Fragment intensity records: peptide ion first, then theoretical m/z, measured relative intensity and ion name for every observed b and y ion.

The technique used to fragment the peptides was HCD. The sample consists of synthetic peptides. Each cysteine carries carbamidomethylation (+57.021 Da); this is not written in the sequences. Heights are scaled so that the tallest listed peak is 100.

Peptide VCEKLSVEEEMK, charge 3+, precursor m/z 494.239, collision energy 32
147.113	54	y1
260.106	18	b2
278.153	51	y2
389.149	6	b3
407.196	10	y3
536.238	25	y4
537.760	3	b9++
546.784	15	y9++
611.305	6	y10++
630.328	14	b5
665.281	52	y5
691.321	100	y11++
717.360	15	b6
764.349	23	y6
816.428	5	b7
851.382	50	y7
945.471	4	b8
964.466	38	y8
1074.514	3	b9
1092.561	12	y9

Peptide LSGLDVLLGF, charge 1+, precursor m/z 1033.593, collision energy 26
336.192	3	y3
371.229	4	b4
449.276	6	y4
486.256	14	b5
548.344	5	y5
585.324	72	b6
698.408	100	b7
811.492	46	b8
868.514	17	b9

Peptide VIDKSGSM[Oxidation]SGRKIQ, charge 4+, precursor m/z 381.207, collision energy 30
147.076	32	y1
213.160	4	b2
260.160	6	y2
344.709	3	y6++
388.255	2	y3
398.880	22	y11+++
418.226	5	y7++
437.222	31	y12+++
459.250	3	b13+++
461.742	9	y8++
474.917	28	y13+++
490.253	28	y9++
533.769	100	y10++
597.817	35	y11++
601.378	5	y5
655.330	51	y12++
688.410	12	y6
835.445	3	y7
922.477	2	y8
979.499	4	y9
1066.531	5	y10